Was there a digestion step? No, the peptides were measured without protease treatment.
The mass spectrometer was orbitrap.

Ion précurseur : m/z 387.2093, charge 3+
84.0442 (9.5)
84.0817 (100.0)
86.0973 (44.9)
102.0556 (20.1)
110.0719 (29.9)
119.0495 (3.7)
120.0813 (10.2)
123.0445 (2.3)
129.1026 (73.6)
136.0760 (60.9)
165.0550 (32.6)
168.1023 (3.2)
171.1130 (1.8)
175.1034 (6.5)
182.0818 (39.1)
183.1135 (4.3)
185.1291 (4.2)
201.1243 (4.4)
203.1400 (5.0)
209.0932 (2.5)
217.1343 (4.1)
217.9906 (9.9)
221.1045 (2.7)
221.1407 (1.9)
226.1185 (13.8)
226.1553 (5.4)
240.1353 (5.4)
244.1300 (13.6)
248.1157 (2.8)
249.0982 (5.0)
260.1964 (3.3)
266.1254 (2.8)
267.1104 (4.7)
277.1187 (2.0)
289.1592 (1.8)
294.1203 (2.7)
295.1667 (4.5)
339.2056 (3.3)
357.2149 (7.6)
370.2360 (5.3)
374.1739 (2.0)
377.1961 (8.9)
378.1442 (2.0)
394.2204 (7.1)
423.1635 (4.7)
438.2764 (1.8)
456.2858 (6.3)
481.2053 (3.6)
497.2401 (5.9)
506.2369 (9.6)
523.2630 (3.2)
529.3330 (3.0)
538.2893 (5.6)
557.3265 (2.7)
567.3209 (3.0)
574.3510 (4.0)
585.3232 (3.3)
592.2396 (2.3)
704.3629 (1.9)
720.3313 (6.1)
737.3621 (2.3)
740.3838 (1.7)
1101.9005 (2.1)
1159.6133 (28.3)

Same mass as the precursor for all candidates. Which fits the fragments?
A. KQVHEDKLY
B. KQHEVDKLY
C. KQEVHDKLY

B
In terms of matched b and y ions, the counts are 4 for A, 6 for B and 4 for C.

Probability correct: 99%
Ion assignments: 182.0818 -> y1, 295.1667 -> y2, 538.2893 -> y4, 394.2204 -> b3, 523.2630 -> b4, 737.3621 -> b6, 240.1353 -> b2-NH3, 377.1961 -> b3-NH3, 506.2369 -> b4-NH3, 720.3313 -> b6-NH3, 1159.6133 -> prec, 357.2149 -> DKL internal, 456.2858 -> VDKL internal, 481.2053 -> HEVD internal, 84.0442 -> immonium E-H2O, 84.0817 -> immonium K-NH3, 86.0973 -> immonium L/I, 102.0556 -> immonium E, 110.0719 -> immonium H, 136.0760 -> immonium Y